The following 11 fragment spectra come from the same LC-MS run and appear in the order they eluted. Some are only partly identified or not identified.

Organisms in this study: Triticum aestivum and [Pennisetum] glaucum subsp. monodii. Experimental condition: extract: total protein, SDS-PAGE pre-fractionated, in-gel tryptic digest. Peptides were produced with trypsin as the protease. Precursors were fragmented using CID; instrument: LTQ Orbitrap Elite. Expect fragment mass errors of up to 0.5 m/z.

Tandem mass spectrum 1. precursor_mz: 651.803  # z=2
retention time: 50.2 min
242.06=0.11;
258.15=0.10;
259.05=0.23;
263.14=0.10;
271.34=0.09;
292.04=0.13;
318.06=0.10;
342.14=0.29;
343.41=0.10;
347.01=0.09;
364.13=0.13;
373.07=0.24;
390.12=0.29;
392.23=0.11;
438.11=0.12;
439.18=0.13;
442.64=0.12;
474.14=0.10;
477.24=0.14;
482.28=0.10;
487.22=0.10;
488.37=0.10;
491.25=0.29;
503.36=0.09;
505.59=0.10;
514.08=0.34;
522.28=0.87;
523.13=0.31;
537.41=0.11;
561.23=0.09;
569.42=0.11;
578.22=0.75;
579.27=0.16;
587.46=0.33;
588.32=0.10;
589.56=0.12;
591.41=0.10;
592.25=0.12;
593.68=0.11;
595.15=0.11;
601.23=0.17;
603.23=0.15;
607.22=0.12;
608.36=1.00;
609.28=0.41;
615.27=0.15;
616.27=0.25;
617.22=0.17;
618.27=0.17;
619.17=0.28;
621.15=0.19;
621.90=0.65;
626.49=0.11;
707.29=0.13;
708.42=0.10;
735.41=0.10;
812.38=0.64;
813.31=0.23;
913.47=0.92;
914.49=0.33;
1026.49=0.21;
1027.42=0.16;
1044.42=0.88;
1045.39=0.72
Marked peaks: y10²⁺ = 608.36, y8 = 913.47, y9 = 1044.42, y5 = 578.22, y9 13C = 1045.39, y7 = 812.38, y8 13C = 914.49, y3 or b3 = 390.12, y4 or b4 = 491.25, b3-NH3 = 373.07, b2 = 259.05, y7 13C = 813.31, y9-H2O = 1026.49, y5 13C = 579.27, b6-H2O = 707.29, b2-NH3 = 242.06, b4-NH3 or y4-NH3 = 474.14, y2-H2O = 258.15, y5-NH3 = 561.23
Proposed peptide: SK[+43.0058]MTYASTNEK
Confidence in the match: very likely
Not ruled out: none
PTMs: carbamylation on K2
Molecular formula: C53H87N15O21S
Bonds covered: 5 of 10

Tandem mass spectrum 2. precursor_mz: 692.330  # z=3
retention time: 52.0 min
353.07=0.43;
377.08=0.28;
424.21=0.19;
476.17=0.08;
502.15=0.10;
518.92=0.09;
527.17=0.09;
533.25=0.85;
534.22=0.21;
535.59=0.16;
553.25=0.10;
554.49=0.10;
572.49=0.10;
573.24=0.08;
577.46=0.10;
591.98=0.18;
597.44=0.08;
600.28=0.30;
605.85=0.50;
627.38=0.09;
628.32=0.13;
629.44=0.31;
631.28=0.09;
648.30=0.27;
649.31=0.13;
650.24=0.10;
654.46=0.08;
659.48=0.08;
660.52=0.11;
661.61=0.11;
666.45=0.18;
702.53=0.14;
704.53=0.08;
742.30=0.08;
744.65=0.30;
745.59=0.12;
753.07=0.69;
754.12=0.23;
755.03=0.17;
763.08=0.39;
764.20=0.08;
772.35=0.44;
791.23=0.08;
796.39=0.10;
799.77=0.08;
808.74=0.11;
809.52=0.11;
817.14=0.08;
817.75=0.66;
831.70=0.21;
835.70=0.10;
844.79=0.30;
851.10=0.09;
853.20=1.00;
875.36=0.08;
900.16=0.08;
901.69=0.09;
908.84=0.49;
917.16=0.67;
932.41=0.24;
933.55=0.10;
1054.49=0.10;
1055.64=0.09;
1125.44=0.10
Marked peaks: y16²⁺ = 853.20, y5 = 533.25, y14²⁺ = 753.07, y17²⁺ = 917.16, y15²⁺ = 817.75, b14²⁺ = 772.35, b3-H2O or y6²⁺ = 353.07, b14-H2O²⁺ = 763.08, b12²⁺ = 629.44, y3 = 377.08, y9 = 932.41, y5 13C = 534.22, y13²⁺ = 702.53, b5-H2O = 553.25, b10²⁺ = 572.49, y9 13C = 933.55, y6 = 704.53, y8 = 875.36, y4 = 476.17
Proposed peptide: EIQAETDREAGGNK[+43.0058]GVSDR
Confidence in the match: very likely
Not ruled out: none
PTMs: carbamylation on K14
Molecular formula: C81H135N29O35
Bonds covered: 12 of 18

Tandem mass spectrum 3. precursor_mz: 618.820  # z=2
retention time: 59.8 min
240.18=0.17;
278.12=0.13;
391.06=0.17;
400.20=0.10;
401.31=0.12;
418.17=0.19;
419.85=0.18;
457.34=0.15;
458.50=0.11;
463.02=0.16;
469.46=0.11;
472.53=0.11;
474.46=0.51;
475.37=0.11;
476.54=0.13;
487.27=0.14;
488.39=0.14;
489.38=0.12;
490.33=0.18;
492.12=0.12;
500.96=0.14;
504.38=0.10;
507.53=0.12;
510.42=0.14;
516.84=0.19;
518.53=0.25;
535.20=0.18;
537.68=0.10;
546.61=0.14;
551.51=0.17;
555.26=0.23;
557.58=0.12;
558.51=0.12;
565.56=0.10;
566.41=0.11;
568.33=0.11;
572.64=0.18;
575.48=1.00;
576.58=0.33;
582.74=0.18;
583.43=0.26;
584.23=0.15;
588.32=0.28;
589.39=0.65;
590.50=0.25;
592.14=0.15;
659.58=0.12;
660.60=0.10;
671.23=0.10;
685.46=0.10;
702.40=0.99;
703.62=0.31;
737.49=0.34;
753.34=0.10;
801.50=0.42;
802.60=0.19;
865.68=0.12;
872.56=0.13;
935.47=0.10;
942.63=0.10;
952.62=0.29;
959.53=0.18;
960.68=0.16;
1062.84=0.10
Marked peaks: y6 = 702.40, y5 = 589.39, y4 = 474.46, y7 = 801.50, y5 13C = 590.50, b4-H2O = 418.17, y7 13C = 802.60, b5 = 535.20, y9 = 959.53, b2 = 278.12, y8 = 872.56, y7²⁺ = 401.31, y4 13C = 475.37
Proposed peptide: YNSAVLDGAK[+43.0058]R
Confidence in the match: very likely
Not ruled out: none
PTMs: carbamylation on K10
Molecular formula: C52H85N17O18
Bonds covered: 6 of 10

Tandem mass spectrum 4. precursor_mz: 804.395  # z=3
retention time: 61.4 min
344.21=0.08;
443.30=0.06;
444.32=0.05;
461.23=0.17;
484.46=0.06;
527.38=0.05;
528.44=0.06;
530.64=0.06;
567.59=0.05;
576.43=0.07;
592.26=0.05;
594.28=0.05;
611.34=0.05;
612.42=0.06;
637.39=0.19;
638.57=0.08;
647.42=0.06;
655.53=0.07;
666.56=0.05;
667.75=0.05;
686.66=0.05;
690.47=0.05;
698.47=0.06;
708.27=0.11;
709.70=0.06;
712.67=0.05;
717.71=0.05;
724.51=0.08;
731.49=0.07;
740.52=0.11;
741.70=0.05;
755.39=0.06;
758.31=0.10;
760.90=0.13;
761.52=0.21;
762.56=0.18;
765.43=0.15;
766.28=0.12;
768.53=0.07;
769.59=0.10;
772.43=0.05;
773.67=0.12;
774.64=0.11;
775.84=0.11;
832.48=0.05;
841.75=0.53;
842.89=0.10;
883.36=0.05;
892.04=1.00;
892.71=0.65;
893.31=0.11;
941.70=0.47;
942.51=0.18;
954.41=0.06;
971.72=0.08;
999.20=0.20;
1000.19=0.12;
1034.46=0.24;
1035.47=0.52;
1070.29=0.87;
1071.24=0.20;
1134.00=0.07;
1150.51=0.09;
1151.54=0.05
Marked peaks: y21²⁺ = 892.04, y25²⁺ = 1070.29, y20²⁺ or b19²⁺ = 841.75, y22²⁺ = 941.70, y24²⁺ = 1034.46, y23²⁺ = 999.20, y5 = 461.23, b3 = 344.21, y6 = 576.43, b6-H2O = 611.34
Proposed peptide: TK[+43.0058]AADVTAPGGGALAGGSRPGDGGGDR
Confidence in the match: long shot
Not ruled out: [+43.0058]-TKAADVTAPGGGALAGGSRPGDGGGDR, long shot

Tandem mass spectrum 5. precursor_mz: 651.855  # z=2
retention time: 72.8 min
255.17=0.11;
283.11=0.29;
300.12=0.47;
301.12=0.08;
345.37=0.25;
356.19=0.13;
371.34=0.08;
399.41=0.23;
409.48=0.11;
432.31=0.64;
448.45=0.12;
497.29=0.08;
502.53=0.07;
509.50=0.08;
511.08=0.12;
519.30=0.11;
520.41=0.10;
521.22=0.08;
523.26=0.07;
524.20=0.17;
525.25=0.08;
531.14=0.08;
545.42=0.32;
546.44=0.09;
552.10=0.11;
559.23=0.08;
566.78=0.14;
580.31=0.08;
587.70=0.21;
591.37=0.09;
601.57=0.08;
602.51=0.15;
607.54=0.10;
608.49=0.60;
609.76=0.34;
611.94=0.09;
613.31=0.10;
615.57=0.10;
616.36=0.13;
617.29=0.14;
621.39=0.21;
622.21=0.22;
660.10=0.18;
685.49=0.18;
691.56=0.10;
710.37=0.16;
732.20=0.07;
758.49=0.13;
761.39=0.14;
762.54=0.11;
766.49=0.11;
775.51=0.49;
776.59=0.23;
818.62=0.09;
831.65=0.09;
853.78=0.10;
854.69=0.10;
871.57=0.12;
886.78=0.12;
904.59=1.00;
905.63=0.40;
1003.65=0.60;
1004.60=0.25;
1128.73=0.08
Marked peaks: y8 = 904.59, y4 = 432.31, y9 = 1003.65, y7 = 775.51, b3 = 300.12, y8 13C = 905.63, y5 = 545.42, y9 13C = 1004.60, y3 = 345.37, y7 13C = 776.59, b4 = 399.41, b7 = 758.49, b8 = 871.57, y5 13C = 546.44, b11 = 1128.73, a4 = 371.34, y9²⁺ = 502.53
Proposed peptide: AGK[+43.0058]VEETLSGLR
Confidence in the match: very likely
Not ruled out: none
PTMs: carbamylation on K3
Molecular formula: C54H95N17O20
Bonds covered: 7 of 11

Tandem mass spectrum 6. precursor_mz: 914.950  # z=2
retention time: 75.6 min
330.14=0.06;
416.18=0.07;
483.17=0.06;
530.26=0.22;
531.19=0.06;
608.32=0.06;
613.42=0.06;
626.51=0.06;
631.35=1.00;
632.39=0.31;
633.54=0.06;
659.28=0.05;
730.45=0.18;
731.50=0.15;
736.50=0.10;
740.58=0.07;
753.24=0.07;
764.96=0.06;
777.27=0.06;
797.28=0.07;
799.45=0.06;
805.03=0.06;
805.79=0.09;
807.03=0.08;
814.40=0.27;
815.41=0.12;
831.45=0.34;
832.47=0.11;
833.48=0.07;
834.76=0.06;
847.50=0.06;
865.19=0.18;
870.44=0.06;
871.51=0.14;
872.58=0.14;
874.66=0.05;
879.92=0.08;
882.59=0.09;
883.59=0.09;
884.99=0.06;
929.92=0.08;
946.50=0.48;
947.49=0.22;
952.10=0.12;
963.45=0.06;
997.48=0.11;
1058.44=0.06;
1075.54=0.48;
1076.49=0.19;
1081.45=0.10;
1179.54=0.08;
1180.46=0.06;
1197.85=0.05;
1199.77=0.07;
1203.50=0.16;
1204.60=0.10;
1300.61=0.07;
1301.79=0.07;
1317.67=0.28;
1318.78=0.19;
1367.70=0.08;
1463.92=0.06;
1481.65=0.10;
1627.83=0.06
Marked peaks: y5 = 631.35, y8 = 946.50, y9 = 1075.54, y7 = 831.45, y5 13C = 632.39, y11 = 1317.67, y7-NH3 or y13²⁺ = 814.40, y8 13C = 947.49, y4 = 530.26, y9 13C = 1076.49, y11 13C = 1318.78, y6 = 730.45, y14²⁺ = 865.19, y10 = 1203.50, b8 = 997.48, y7 13C = 832.47, b9-NH3 = 1081.45, y10 13C = 1204.60, b10-H2O = 1179.54, b6 = 753.24, y3 = 416.18, y11-NH3 = 1300.61, b5-NH3 = 608.32, b3-H2O = 330.14, y13 = 1627.83, y5-H2O = 613.42, y4 13C = 531.19, y9-NH3 = 1058.44, a4 = 483.17, y11²⁺ = 659.28
Proposed peptide: VTFYNQEDTVTNQLR isolated at M+1
Confidence in the match: near certain
Not ruled out: none
PTMs: none
Molecular formula: C79H122N22O28
Bonds covered: 11 of 14

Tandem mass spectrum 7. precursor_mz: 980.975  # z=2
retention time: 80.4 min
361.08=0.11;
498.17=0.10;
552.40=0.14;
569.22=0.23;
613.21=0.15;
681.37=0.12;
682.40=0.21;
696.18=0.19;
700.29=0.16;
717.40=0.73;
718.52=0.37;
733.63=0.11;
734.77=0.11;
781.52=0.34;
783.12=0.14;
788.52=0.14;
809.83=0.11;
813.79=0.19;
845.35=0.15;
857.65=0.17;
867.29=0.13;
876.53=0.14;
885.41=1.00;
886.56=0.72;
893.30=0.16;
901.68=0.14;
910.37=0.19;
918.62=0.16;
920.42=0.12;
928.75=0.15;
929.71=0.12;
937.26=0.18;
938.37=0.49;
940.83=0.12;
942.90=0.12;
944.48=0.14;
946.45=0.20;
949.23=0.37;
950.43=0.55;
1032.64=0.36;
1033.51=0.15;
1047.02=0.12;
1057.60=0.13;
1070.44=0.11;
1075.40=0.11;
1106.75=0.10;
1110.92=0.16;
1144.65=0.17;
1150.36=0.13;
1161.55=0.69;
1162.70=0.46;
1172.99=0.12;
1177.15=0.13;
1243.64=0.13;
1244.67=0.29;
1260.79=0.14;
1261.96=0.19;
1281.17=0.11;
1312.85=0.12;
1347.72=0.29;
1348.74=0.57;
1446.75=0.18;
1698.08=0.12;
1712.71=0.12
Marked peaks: y8 = 885.41, y6 = 717.40, y8 13C = 886.56, y10 = 1161.55, y10 13C = 1162.70, y6 13C = 718.52, y9 = 1032.64, b8-H2O = 781.52, y12 = 1347.72, b7-H2O = 682.40, y13 = 1446.75, b7 or y6-NH3 = 700.29, y9 13C = 1033.51, y7 = 788.52, b10-H2O = 1057.60, b12 = 1243.64, b16 = 1712.71, b10 = 1075.40
Proposed peptide: AAEELVSVEM[+15.9949]PAPEGWTK isolated at M+1
Confidence in the match: near certain
Not ruled out: none
PTMs: oxidation on M10
Molecular formula: C86H134N20O30S
Bonds covered: 8 of 17

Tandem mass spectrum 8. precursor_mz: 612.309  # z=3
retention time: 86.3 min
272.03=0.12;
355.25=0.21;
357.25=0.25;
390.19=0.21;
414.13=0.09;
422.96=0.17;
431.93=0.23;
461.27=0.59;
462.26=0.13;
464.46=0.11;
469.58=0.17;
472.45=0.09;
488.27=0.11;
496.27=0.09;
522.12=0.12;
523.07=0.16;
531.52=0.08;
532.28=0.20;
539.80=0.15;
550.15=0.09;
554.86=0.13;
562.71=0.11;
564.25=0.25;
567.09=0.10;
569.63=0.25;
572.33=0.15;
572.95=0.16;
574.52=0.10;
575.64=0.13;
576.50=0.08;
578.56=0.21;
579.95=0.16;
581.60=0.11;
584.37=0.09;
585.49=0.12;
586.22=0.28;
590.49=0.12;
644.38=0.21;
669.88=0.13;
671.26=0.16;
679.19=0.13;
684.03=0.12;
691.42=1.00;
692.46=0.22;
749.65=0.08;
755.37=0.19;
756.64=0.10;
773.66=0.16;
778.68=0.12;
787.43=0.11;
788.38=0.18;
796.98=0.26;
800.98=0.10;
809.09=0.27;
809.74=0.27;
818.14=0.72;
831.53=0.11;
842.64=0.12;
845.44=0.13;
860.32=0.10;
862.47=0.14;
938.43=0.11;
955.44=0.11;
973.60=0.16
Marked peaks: y6 = 691.42, y14²⁺ = 818.14, y4 = 461.27, y6 13C = 692.46, y3 = 390.19, b6 = 644.38, b7-H2O = 755.37, b10²⁺ = 572.95, b9 = 973.60, y5-H2O = 572.33, y7 = 862.47, y7-NH3 = 845.44, y4 13C = 462.26, y5 = 590.49, b14²⁺ = 787.43, y8²⁺ = 488.27
Proposed peptide: SLTDNLESIK[+43.0058]TEAQSR
Confidence in the match: very likely
Not ruled out: none
PTMs: carbamylation on K10
Molecular formula: C74H127N23O31
Bonds covered: 9 of 15

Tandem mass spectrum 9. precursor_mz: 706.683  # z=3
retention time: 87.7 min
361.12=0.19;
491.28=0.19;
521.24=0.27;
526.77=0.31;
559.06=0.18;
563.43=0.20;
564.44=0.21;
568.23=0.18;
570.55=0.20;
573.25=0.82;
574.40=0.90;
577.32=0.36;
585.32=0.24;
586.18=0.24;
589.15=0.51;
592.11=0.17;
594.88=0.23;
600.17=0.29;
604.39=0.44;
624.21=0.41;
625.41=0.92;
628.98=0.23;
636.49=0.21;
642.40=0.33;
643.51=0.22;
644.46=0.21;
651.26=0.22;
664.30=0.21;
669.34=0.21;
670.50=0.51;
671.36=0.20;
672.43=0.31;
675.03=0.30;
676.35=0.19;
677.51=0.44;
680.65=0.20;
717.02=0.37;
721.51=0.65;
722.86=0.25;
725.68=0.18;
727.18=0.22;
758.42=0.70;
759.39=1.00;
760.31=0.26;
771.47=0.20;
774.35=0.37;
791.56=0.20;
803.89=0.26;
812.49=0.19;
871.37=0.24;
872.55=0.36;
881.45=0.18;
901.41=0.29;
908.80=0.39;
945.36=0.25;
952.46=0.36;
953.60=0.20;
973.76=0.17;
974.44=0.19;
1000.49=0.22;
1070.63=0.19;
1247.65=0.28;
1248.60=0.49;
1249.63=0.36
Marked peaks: nothing assigned
Proposed peptide: none found

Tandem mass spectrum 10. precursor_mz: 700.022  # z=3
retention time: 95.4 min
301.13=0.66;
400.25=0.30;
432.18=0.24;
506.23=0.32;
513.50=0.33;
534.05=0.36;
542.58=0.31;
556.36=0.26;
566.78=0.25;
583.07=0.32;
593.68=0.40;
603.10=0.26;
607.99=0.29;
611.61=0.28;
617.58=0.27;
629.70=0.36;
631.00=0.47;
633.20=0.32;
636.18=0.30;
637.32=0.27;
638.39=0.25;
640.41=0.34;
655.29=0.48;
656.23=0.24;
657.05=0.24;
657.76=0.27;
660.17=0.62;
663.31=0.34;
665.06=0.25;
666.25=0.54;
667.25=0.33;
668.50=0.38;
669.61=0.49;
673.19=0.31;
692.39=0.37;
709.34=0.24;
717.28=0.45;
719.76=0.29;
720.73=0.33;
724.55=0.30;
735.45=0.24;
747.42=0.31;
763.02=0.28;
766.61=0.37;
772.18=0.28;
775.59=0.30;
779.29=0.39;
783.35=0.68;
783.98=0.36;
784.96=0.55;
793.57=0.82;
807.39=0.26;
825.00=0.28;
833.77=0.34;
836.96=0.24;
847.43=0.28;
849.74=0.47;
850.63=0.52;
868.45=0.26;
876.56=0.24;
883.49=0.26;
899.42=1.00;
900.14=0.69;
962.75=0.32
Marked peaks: b16²⁺ = 899.42, b14²⁺ = 793.57, y3 = 301.13, y6 = 660.17, b15²⁺ = 849.74, y7 or y13²⁺ = 717.28, y5 = 513.50, y4 = 400.25, b13²⁺ = 719.76, b6 = 665.06
Proposed peptide: IGYSMITDAEEK[+43.0058]GFIVPGK
Confidence in the match: toss-up
Not ruled out: none

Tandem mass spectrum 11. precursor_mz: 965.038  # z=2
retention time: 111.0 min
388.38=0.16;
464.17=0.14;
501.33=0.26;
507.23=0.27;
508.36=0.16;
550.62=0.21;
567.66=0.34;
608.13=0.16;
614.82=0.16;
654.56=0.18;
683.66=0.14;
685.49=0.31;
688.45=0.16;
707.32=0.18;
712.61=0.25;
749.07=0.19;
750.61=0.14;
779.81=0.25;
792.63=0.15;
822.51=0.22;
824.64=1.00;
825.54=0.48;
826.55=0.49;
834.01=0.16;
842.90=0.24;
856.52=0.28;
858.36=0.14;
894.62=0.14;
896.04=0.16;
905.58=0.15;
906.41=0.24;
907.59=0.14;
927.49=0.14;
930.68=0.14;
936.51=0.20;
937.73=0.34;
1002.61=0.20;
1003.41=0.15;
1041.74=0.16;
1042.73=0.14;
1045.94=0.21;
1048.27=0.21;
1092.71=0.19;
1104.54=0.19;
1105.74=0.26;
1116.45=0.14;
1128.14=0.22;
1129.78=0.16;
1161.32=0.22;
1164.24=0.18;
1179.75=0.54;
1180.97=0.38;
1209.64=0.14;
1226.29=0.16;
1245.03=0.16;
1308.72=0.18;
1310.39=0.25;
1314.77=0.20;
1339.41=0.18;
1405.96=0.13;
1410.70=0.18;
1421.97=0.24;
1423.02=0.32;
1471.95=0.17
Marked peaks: y7 = 824.64, y10 = 1179.75, y7 13C = 825.54, y8 = 937.73, b4 = 507.23, y4 = 501.33, y12 = 1421.97, b11 = 1314.77, b9 = 1104.54, y11 = 1308.72, b12-NH3 = 1410.70, y3 = 388.38
Proposed peptide: DM[+15.9949]LMLENQLPLLLLQK isolated at M+1
Confidence in the match: toss-up
Not ruled out: DMLM[+15.9949]LENQLPLLLLQK isolated at M+1, toss-up